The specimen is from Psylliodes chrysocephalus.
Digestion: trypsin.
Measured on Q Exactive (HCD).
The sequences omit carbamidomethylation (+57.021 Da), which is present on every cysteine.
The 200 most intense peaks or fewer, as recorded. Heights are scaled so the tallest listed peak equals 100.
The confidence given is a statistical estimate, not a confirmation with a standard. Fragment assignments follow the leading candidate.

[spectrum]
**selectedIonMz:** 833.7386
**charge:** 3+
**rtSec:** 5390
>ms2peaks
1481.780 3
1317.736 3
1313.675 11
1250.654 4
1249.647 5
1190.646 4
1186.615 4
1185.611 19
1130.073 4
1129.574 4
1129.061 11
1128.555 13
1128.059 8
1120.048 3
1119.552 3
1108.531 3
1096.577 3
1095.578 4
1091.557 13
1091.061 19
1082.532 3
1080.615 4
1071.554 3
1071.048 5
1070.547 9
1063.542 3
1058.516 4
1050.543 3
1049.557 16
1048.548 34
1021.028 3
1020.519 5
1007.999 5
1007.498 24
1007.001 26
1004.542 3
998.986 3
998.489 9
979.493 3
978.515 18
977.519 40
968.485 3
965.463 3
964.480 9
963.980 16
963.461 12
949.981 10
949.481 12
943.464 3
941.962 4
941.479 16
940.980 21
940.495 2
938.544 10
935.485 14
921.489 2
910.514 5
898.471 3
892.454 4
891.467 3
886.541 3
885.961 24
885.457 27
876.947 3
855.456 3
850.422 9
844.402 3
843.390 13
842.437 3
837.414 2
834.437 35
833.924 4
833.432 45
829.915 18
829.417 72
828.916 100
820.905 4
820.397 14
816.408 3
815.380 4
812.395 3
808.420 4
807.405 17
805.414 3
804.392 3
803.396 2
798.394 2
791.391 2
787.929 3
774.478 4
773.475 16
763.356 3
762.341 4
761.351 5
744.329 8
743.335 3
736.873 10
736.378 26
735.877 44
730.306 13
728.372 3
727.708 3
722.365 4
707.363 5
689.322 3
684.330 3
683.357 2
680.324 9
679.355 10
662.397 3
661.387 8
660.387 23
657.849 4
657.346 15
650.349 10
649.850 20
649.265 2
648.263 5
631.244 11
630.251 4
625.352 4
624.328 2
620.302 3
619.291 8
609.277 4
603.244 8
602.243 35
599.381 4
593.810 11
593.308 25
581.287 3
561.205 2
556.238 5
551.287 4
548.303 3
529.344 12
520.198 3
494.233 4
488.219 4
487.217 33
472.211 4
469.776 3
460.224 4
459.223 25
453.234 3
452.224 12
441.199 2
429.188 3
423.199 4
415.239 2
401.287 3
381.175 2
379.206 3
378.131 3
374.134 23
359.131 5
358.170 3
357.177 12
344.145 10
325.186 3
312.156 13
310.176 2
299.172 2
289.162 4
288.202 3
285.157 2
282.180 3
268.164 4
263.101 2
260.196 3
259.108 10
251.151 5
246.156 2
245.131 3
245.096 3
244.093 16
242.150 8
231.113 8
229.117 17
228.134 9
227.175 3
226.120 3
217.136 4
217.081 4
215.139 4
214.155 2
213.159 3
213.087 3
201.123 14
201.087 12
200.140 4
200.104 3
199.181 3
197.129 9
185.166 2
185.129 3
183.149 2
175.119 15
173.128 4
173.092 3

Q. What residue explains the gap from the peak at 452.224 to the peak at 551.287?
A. The gap comes to 99.063. The residue that fits is valine (V), residue mass 99.068.

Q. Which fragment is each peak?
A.
m/z 175.119: y1 +R
m/z 289.162: y2 +N
m/z 452.224: y3 +Y
m/z 551.287: y4 +V
m/z 679.355: y5 +Q
m/z 807.405: y6 +Q
m/z 977.519: y8 +GI
m/z 1048.548: y9 +A
m/z 1185.611: y10 +H
m/z 593.308: y10^2+
m/z 649.850: y11^2+ +L
m/z 707.363: y12^2+ +D
m/z 735.877: y13^2+ +G
m/z 828.916: y14^2+ +W
m/z 885.457: y15^2+ +I
m/z 949.481: y16^2+ +Q
m/z 1007.001: y17^2+ +D
m/z 1063.542: y18^2+ +L
m/z 259.108: b2 +[Gln->pyro-Glu]-QF
m/z 374.134: b3 +D
m/z 487.217: b4 +L
m/z 602.243: b5 +D
m/z 730.306: b6 +Q
m/z 843.390: b7 +I
m/z 820.397: y14-17^2+
m/z 876.947: y15-17^2+
m/z 940.495: y16-18^2+
m/z 940.980: y16-17^2+
m/z 998.489: y17-17^2+
m/z 231.113: a2
m/z 459.223: a4
m/z 200.140: internal QV-28
m/z 201.123: internal DL-28
m/z 214.155: internal QI-28
m/z 228.134: internal QV
m/z 229.117: internal DL
m/z 242.150: internal QI
m/z 244.093: internal DQ
m/z 251.151: internal LH
m/z 263.101: internal FD
m/z 299.172: internal GIQ
m/z 344.145: internal DLD
m/z 357.177: internal LDQ
m/z 379.206: internal LHAG
m/z 423.199: internal GDLH
m/z 245.096: internal DQ iso1
m/z 460.224: a4 iso1
m/z 488.219: b4 iso1
m/z 593.810: y10^2+ iso1
m/z 603.244: b5 iso1
m/z 650.349: y11^2+ iso1
m/z 736.378: y13^2+ iso1
m/z 736.873: y13^2+ iso2
m/z 820.905: y14-17^2+ iso1
m/z 829.417: y14^2+ iso1
m/z 829.915: y14^2+ iso2
m/z 885.961: y15^2+ iso1
m/z 941.479: y16-17^2+ iso1
m/z 949.981: y16^2+ iso1
m/z 978.515: y8 iso1
m/z 998.986: y17-17^2+ iso1
m/z 1007.498: y17^2+ iso1
m/z 1007.999: y17^2+ iso2
m/z 1049.557: y9 iso1
m/z 1186.615: y10 iso1

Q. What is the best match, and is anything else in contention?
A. [Gln->pyro-Glu]-QFDLDQIWGDLHAGIQQVYNR
Confidence in the match: 0.99
Probable co-eluting peptide: QAFDDAIAELDTLNEDSYKDSTLIMQLLR, charge 4, m/z 832.91; its peaks: b2 200.104, y2 288.202, y3 401.287, y4 529.344, b6 648.263, y5 660.387, b7 761.351, y6 773.475